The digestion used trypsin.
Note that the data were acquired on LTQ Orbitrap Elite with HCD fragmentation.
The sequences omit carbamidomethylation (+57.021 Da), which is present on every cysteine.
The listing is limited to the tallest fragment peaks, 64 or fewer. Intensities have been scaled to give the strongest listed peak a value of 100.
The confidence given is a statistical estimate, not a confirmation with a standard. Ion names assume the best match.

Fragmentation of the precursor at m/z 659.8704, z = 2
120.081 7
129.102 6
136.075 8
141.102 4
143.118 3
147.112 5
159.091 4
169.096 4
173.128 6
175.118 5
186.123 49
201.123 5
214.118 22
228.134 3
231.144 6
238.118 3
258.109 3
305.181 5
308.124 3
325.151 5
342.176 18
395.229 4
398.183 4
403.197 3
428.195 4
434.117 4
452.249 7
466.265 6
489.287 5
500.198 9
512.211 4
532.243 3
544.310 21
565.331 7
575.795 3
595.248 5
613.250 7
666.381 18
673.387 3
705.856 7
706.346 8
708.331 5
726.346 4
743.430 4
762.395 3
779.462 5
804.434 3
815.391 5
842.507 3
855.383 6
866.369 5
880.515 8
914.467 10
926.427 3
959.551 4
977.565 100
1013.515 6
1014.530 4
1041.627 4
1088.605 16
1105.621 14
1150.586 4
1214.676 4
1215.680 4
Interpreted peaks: 977.565 (y9) | 186.123 (a2) | 214.118 (b2) | 544.310 (y10-H2O 2+) | 342.176 (b3) | 666.381 (y6) | 1088.605 (y10-NH3) | 1105.621 (y10) | 880.515 (y8) | 120.081 (F immonium) | 452.249 (y4) | 565.331 (y5) | 129.102 (y1-H2O) | 147.112 (y1) | 489.287 (y9 2+) | 325.151 (b3-NH3) | 779.462 (y7) | 201.123 (y2-NH3) | 305.181 (y3) | 959.551 (y9-H2O) | 228.134 (internal-VQ) | 673.387 (internal-PTITLF)
Peptide: NVQPTITLFSAK (0.99)
Calculated mass: 1317.7293 Da
Error: -2.3 ppm
Share of listed intensity explained: 63%
Bond coverage: 9 of 11
Measured neutral mass: 1317.726 Da